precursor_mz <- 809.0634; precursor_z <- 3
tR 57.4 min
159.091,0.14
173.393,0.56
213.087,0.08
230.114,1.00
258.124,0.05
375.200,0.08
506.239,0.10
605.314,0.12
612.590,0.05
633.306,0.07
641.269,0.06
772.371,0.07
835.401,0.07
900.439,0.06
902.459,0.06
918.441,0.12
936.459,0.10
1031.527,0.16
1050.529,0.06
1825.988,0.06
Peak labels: 230.114 y2+, 375.200 b3+, 506.239 b4+, 605.314 b5+, 835.401 b7+, 936.459 b8+, 213.087 y2-NH3+, 918.441 b8-H2O+, 1031.527 b9-H2O+, 258.124 int(WA), 159.091 imm W
Match: LFNMVETTILDGTQWAVFEPN - 90%
Formula: C111H165N25O34S | Precursor mass error: +0.5 ppm | Matched intensity: 66% | Bond coverage: 6 of 20 | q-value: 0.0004 | Source protein: Phage tail sheath protein (FEAC_28460, A0A0D8FR14) | Residues: 421-441 | Peptide ends: one end was not made by the enzyme

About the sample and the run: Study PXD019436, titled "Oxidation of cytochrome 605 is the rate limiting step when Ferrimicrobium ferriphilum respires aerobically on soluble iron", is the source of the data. Sample species: Ferrimicrobium acidiphilum DSM 19497. Sample conditions: run type: fraction series; strain: DSM 19497; material: cells; fraction: basic reverse phase fraction 04. Peptides were generated by digestion with trypsin. For these measurements the instrument was Orbitrap Fusion and fragmentation was done by HCD.